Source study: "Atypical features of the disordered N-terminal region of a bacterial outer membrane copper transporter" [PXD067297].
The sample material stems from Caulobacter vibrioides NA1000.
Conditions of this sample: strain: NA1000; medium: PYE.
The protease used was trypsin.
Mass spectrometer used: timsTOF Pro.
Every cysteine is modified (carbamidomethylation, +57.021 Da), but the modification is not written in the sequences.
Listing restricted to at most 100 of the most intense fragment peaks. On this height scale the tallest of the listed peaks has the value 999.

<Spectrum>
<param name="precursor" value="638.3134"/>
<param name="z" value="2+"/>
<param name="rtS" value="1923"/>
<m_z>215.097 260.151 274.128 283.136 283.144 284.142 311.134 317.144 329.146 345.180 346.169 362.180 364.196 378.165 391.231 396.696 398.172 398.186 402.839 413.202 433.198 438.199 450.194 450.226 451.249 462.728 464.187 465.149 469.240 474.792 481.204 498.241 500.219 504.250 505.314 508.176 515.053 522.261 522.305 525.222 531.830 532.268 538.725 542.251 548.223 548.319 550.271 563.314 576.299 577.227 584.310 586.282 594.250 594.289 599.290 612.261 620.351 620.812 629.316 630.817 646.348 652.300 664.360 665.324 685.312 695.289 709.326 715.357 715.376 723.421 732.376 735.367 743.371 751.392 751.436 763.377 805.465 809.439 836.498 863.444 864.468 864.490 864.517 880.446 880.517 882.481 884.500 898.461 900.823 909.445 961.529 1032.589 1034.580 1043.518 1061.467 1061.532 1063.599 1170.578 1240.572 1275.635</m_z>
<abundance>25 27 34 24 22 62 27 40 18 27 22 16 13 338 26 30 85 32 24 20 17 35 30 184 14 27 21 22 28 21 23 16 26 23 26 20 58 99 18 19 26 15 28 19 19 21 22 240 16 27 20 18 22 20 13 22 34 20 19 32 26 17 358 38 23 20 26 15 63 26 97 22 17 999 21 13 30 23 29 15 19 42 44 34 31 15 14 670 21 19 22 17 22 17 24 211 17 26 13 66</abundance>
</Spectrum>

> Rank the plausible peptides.
DVYFSTLSSTR
Reliability: 99%
Runners-up: none found

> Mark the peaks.
346.169: y3-17, 378.165: b3, 398.172: internal YFS, 433.198: y4-17, 450.226: y4, 522.261: y9-18^2, 563.314: y5, 594.250: b5-18, 612.261: b5, 646.348: y6-18, 664.360: y6, 751.392: y7, 880.446: y8-18, 898.461: y8, 1043.518: y9-18, 1061.532: y9